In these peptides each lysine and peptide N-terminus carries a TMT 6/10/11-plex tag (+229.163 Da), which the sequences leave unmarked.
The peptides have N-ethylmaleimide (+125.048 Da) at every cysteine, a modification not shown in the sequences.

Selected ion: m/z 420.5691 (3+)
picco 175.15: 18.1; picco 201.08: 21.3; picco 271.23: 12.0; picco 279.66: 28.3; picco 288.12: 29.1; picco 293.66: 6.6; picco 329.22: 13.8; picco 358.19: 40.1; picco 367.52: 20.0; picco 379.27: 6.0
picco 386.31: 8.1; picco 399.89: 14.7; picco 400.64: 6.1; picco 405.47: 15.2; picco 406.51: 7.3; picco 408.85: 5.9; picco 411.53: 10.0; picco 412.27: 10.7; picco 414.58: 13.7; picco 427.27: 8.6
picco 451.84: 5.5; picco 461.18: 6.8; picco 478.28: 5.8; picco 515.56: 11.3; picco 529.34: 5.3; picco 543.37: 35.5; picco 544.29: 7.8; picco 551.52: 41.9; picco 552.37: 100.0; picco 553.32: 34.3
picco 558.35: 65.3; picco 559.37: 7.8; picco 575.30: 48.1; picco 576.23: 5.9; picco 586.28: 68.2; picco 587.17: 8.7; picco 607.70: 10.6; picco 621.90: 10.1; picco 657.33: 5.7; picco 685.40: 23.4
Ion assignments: 586.28 b2+; 558.35 a2+; 575.30 y4+; 358.19 b1+; 543.37 b6++; 288.12 y4++; 685.40 b3+; 175.15 y1+; 414.58 prec-H2O+++; 587.17 b2+ 13C; 461.18 y3-NH3+; 576.23 y4+ 13C; 478.28 y3+; 657.33 a3+; 451.84 y6++
Peptide call: QCVPFRR
How sure: fairly high
PTMs: only the fixed ones; Chemical formula: C53[13C]4H91N16[15N]O13S; Share of listed intensity explained: 47%; Bonds covered: 5 of 6; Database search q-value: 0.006; Residues whose order the peaks leave open: F5-R6

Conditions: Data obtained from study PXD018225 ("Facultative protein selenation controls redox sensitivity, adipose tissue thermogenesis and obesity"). Organism: Mus musculus. The digest was prepared with trypsin. Instrument = LTQ Orbitrap Velos; fragmentation = CID. Fragment m/z values are accurate only to about 0.5.